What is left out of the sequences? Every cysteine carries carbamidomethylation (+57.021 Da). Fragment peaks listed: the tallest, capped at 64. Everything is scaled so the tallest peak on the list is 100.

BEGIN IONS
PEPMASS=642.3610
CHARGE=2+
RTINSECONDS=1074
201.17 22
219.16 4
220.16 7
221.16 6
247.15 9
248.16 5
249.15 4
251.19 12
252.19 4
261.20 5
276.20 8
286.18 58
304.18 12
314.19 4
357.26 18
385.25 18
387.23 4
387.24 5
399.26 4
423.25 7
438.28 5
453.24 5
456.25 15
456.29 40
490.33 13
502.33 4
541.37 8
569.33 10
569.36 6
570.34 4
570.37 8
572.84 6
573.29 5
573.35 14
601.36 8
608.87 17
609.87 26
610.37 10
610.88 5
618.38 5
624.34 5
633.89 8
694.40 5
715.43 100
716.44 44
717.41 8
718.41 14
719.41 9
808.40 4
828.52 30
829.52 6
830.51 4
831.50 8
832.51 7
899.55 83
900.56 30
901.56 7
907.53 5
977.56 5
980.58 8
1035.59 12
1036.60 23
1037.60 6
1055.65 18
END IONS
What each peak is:
mz,ion
490.33,y4
618.38,y5
715.43,y6
828.52,y7
899.55,y8
1055.65,y10
286.18,b3
385.25,b4
456.29,b5
569.33,b6
601.36,y5-17
980.58,y9-18
438.28,b5-18
201.17,a2
357.26,a4
541.37,a6
716.44,y6 iso1
829.52,y7 iso1
900.56,y8 iso1
First choice: DLGVALPQTEIK
Conf.: very high
PTMs: none
Formula: C57H98N14O19
Calculated mass: 1282.7133 Da
Precursor error: -4.5 ppm
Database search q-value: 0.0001
Species: Saccharomyces cerevisiae

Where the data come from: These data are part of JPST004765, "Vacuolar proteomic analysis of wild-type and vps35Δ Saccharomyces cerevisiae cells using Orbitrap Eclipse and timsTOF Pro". Taxon: Saccharomyces cerevisiae. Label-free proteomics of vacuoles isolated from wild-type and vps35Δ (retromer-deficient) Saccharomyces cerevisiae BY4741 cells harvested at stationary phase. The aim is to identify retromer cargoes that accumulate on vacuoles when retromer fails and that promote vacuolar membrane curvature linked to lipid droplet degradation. Recorded for this sample: strain: BY4741; material: isolated vacuoles; genotype: vps35 deletion; time: stationary phase. Cleaved with trypsin. Fragments were measured at unit resolution, so match them within 0.5 m/z.